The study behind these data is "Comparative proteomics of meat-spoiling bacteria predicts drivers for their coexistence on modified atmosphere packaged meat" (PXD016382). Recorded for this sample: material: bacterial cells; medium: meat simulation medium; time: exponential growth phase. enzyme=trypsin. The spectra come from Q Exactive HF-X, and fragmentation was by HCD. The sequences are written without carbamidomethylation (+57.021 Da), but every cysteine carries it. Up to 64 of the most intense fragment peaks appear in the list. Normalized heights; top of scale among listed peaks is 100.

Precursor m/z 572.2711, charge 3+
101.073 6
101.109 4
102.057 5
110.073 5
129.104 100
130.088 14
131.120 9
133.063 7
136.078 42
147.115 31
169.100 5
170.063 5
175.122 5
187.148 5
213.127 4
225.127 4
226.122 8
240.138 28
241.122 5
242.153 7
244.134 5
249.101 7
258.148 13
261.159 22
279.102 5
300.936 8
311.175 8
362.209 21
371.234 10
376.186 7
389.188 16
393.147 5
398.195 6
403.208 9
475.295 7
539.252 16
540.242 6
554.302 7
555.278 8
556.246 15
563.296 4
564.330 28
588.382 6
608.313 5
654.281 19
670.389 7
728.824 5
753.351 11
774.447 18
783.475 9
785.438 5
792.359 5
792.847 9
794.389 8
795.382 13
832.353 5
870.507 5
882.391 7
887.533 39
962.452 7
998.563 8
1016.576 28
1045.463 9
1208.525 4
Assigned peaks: y1+ +K at 147.115, y2+ +N at 261.159, y3+ +D at 376.186, y4+ +Y at 539.252, y5+ +D at 654.281, y6+ +V at 753.351, y7+ +E at 882.391, y8+ +Y at 1045.463, y9+ +Y at 1208.525, b2+ +IQ at 242.153, b7+ at 962.452, y1-H2O+ at 129.104, y1-NH3+ at 130.088, y2-NH3+ at 244.134, y12-H2O++ at 792.359, y12-NH3++ at 792.847, b2-NH3+ at 225.127, YDN internal at 393.147, imm Q at 101.073, imm K at 101.109, imm E at 102.057, imm H at 110.073, imm Y at 136.078
Interpretation: IQQHYYEVDYDNK
Reliability: very high
Competing matches: none
Modified residues: none | Monoisotopic mass: 1713.7635 Da | Explained intensity: 45% | Cleavages seen: 10 of 12 | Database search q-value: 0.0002 | Taxon: Brochothrix thermosphacta | Residues the ladder does not order: I1-Q2, Q3-H4
Likely interfering peptide: KELGEIISQK, 2+, precursor 572.84. Ions: b2+ at 258.148, y3+ at 362.209, b3+ at 371.234, y4+ at 475.295, y5+ at 588.382, b6+ at 670.389, y7+ at 774.447, b7+ at 783.475, b8+ at 870.507, y8+ at 887.533, b9+ at 998.563, y9+ at 1016.576